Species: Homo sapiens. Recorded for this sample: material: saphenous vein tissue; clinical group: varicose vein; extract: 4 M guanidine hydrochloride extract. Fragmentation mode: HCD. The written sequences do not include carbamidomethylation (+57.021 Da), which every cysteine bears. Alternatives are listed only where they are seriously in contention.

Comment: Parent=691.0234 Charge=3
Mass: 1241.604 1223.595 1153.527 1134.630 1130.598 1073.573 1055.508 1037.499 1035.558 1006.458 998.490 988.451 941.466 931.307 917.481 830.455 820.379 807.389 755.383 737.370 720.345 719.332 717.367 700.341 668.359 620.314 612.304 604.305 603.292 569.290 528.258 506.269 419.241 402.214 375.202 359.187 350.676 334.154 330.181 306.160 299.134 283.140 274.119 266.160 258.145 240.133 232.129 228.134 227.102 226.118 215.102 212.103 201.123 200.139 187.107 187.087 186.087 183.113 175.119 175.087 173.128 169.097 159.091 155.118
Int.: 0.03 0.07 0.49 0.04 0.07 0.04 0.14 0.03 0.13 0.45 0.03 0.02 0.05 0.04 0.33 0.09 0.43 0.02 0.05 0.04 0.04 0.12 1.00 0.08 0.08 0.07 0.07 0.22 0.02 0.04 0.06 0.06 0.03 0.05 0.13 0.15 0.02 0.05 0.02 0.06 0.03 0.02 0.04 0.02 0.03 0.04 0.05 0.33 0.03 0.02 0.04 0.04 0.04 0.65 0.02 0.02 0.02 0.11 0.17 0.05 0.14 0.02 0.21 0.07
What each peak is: [(159.091, "imm. W"), (169.097, "internal VS-H2O"), (173.128, "internal SI-CO"), (175.119, "y1"), (183.113, "internal SI-H2O"), (187.107, "internal VS"), (201.123, "internal SI"), (212.103, "internal PN"), (266.160, "b2"), (274.119, "internal SW"), (299.134, "internal PNS"), (350.676, "y6-NH3++"), (359.187, "y6++"), (402.214, "y3-NH3"), (419.241, "y3"), (506.269, "y4"), (528.258, "b10++"), (569.290, "b5"), (603.292, "y5-NH3"), (612.304, "b12-H2O++"), (620.314, "y5"), (668.359, "b6"), (700.341, "y6-NH3"), (717.367, "y6"), (737.370, "b7-H2O"), (755.383, "b7"), (830.455, "y7"), (917.481, "y8"), (941.466, "b8"), (998.490, "b9"), (1037.499, "b10-H2O"), (1055.508, "b10"), (1073.573, "y10"), (1130.598, "y11"), (1223.595, "b12-H2O"), (1241.604, "b12")]
Candidate sequences:
1. KHTAMVSWGGVSIPNSPFR (prob. 99%)
Modifications: none
Chemical formula: C93H143N27O25S
Calculated monoisotopic mass: 2070.0469 Da
Mass error: +0.7 ppm
Explained intensity: 49%
Bonds covered: 14 of 18
Protein match: Filamin-A (FLNA, P21333)